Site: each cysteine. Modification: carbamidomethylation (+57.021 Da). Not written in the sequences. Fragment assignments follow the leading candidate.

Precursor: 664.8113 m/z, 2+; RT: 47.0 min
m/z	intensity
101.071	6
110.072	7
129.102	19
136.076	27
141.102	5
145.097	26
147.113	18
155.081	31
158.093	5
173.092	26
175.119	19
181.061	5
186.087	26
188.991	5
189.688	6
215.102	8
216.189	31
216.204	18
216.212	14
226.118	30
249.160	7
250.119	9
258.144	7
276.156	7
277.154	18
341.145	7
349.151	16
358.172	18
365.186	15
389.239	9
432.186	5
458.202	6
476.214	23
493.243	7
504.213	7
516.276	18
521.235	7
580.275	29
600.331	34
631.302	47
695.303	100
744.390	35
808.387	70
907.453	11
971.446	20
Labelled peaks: 147.113 = y1 | 365.186 = y3 | 493.243 = y4 | 580.275 = y5 | 695.303 = y6 | 808.387 = y7 | 971.446 = y8 | 173.092 = b2 | 358.172 = b4 | 521.235 = b5 | 129.102 = y1-H2O | 476.214 = y4-NH3 | 516.276 = y5-CH4SO | 631.302 = y6-CH4SO | 744.390 = y7-CH4SO | 907.453 = y8-CH4SO | 155.081 = b2-H2O | 226.118 = b3-H2O | 341.145 = b4-NH3 | 504.213 = b5-NH3 | 145.097 = a2 | 158.093 = int. AN-CO | 186.087 = int. AN | 249.160 = int. YL-CO | 277.154 = int. YL | 349.151 = int. ANY | 101.071 = imm. Q | 136.076 = imm. Y
Peptide matches: {"ATANYLN(+0.98)SQM(+15.99)AK": 0.99}
Modified residues: deamidation on N7 and oxidation on M10 | Chemical formula: C55H89N15O21S | Mass error: +0.2 ppm | Intensity explained: 77% | Bonds covered: 8 of 11 | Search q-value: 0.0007

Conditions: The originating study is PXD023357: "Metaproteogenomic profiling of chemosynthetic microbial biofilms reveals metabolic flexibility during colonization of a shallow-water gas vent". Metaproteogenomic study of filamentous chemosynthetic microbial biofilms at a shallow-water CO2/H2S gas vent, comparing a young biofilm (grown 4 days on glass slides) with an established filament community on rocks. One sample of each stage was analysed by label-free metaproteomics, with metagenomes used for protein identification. Conditions of this sample: organism: microbial mat metagenome (Epsilon- and Gammaproteobacteria); material: filamentous microbial biofilm; setting: shallow-water marine gas vent, about 3 m depth; extract: total protein, Laemmli buffer and urea, in-gel trypsin digest; method: label-free nanoLC-MS/MS, C18, Q Exactive HF, data-dependent acquisition. The proteins were cleaved with trypsin.